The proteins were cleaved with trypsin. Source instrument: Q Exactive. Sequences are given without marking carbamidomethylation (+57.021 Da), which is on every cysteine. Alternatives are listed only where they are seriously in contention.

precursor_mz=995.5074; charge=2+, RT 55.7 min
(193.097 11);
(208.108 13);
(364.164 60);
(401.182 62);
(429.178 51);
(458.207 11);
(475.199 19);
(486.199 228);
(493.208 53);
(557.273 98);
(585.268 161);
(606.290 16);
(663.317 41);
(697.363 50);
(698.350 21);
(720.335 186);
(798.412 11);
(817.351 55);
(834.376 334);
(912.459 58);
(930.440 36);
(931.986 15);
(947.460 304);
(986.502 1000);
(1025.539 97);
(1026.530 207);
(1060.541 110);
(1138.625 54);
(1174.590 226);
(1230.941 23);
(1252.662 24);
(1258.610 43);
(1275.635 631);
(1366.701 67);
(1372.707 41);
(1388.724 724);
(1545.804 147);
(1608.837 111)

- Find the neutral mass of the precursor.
  Using (m/z − 1.00728) × 2, the mass is 1989.000 Da.

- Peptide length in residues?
  19 residues in total.

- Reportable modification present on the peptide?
  No, there is none to report.

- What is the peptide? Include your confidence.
  QPGYGVITNIINGGIECGK
P(correct): 99%

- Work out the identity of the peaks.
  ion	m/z
y3	364.16
y4	493.21
y5	606.29
y6	663.32
y7	720.34
y8	834.38
y9	947.46
y10	1060.54
y11	1174.59
y12	1275.64
y13	1388.72
y4-H2O	475.20
y8-NH3	817.35
y9-NH3	930.44
y12-NH3	1258.61
b2-H2O	208.11
b4-NH3	429.18
b5-NH3	486.20
b6-NH3	585.27
b7-H2O	697.36
b7-NH3	698.35
b8-H2O	798.41
b9-H2O	912.46
b10-H2O	1025.54
b10-NH3	1026.53
b11-H2O	1138.63
b12-H2O	1252.66
b14-H2O	1366.70
b16-H2O	1608.84
parent-H2O++	986.50

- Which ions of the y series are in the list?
  y3, y4, y5, y6, y7, y8, y9, y10, y11, y12 and y13.

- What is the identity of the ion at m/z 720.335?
  The ion at m/z 720.335 is y7, corresponding to the last 7 residues (GGIECGK), charge 1+.

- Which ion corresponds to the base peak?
  m/z 986.502 represents parent-H2O++, namely the whole peptide after loss of water.